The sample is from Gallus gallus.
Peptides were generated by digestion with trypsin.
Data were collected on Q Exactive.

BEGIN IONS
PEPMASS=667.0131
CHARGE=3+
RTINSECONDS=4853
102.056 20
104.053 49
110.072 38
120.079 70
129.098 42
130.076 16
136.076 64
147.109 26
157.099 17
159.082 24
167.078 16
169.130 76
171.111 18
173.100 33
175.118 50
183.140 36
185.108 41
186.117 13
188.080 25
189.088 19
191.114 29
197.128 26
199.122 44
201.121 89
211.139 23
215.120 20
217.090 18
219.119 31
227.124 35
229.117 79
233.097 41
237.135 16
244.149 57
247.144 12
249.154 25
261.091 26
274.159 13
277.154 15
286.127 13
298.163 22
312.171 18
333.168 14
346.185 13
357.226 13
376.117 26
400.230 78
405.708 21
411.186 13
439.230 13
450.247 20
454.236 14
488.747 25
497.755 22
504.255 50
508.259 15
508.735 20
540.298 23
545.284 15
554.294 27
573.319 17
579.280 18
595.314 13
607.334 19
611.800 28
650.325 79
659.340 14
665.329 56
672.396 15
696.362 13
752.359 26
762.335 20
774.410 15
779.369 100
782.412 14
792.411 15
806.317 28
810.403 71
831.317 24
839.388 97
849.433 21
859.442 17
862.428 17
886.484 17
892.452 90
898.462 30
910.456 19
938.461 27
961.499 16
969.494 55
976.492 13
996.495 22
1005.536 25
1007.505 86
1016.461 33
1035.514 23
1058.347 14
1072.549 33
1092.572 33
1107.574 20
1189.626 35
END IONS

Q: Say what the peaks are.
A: y1 +R = 175.118, y3 +FQ = 450.247, y5 +AE = 650.325, y6 +E = 779.369, y7 +L = 892.452, y8 +L = 1005.536, y9 +S = 1092.572, y10 +P = 1189.626, y10(2+) = 595.314, b3 +RKD = 400.230, b7 = 810.403, b7(2+) = 405.708, b8(2+) +P = 454.236, b9(2+) +S = 497.755, b10 +L = 1107.574, b10(2+) = 554.294, y6-17 = 762.335, b9-18 = 976.492, b9-18(2+) = 488.747, b10-18(2+) = 545.284, a7 = 782.412, int PPSE = 411.186, imm(E) = 102.056, imm(F) = 120.079

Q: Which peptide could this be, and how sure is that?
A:
1. RKDPPSEPSLLEAEFQR (0.99)
Likely co-fragmented peptide: MEDADVVSELPK (2+), giving b2 = 261.091, b3 = 376.117, y6 = 672.396, y8 = 886.484, y10 = 1072.549